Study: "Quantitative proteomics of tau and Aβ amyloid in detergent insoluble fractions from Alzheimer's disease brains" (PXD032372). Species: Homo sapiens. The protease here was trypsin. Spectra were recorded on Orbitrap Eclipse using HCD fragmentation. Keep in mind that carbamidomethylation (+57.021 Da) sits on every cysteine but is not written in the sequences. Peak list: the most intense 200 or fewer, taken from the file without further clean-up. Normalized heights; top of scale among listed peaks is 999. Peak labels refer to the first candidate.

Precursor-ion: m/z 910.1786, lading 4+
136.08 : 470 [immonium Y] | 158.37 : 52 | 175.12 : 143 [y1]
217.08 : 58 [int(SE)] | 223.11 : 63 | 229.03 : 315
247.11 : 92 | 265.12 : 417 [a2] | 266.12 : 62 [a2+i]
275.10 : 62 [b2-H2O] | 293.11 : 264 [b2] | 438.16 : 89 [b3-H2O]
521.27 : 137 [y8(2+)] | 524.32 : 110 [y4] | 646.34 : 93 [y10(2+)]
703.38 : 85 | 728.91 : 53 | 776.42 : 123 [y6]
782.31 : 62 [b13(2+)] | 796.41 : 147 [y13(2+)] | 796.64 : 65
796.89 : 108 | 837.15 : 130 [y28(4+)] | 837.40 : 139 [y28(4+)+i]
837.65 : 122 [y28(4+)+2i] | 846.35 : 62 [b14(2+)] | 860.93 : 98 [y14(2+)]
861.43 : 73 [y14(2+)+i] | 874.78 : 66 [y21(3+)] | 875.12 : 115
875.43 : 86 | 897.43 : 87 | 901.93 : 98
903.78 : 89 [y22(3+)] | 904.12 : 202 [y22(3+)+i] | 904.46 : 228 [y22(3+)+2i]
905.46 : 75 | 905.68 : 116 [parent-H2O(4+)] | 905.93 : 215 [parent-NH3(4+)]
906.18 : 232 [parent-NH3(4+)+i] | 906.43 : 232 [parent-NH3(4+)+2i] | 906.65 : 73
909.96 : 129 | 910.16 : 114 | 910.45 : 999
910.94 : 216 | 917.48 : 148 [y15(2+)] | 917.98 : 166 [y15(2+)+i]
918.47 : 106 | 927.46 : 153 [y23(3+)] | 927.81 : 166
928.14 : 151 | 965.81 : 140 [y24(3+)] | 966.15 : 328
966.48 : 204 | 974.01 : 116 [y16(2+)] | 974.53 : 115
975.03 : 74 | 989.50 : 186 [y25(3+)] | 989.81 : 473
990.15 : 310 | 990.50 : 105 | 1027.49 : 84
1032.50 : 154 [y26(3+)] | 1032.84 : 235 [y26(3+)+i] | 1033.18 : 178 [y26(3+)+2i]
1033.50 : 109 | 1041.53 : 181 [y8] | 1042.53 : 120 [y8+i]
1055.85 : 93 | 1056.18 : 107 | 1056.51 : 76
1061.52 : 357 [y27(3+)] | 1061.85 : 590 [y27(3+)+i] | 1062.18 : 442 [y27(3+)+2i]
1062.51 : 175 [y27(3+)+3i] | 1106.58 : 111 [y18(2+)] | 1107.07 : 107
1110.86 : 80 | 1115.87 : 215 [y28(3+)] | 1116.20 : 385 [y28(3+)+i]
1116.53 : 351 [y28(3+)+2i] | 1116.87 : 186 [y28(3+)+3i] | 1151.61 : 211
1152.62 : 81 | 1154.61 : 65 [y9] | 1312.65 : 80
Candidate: EYYSEADASHCIHQILESVNHIHQHDIVHR
Confidence: 0.99
Modified residues: only the fixed ones | Elemental formula: C157H233N49O50S | Calculated mass: 3636.6917 Da | Error: -1.7 ppm | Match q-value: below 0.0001 | Species: Homo sapiens | Precursor neutral mass: 3636.685 Da | Residues whose order the peaks leave open: E1-Y2, H10-I12, S18-N20, H23-Q24, H25-D26, I27-H29